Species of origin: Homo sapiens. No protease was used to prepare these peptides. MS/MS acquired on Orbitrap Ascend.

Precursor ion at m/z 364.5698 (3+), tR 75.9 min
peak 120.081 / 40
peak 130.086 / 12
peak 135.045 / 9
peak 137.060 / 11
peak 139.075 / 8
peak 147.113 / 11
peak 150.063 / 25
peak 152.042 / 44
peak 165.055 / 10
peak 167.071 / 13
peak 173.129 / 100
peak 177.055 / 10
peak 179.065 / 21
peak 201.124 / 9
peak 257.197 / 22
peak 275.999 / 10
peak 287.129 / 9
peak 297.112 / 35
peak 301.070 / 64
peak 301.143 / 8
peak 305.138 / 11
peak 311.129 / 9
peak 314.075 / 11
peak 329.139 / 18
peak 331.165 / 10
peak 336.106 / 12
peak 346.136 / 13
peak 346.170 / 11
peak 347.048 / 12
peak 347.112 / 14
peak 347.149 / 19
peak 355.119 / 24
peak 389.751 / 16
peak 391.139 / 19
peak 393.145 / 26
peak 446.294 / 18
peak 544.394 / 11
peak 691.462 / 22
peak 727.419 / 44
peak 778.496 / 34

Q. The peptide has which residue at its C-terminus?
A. Lysine, symbol K.

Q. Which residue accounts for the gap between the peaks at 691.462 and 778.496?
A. The separation is 87.034, consistent with serine (S) at residue mass 87.032.

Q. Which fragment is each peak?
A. y1 +K at 147.113, y4 +LRK at 544.394, y5 +F at 691.462, y6 +S at 778.496, y6^2 at 389.751, y7^2 +L at 446.294, b2 +SI at 201.124, y1-NH3 at 130.086, y2-H2O at 257.197, a2 at 173.129, F immonium at 120.081

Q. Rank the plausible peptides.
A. SILSFLRKK
Conf.: 99%
Other possibilities: none in contention

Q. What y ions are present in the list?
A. y1, y4, y5, y6 and y7.

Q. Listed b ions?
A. b2.

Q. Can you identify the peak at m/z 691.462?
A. The peak at m/z 691.462 is the ion y5, which here means the last 5 residues (FLRKK), charge 1+.

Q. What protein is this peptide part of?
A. Nardilysin (NRDC, O43847), residues 472 to 480.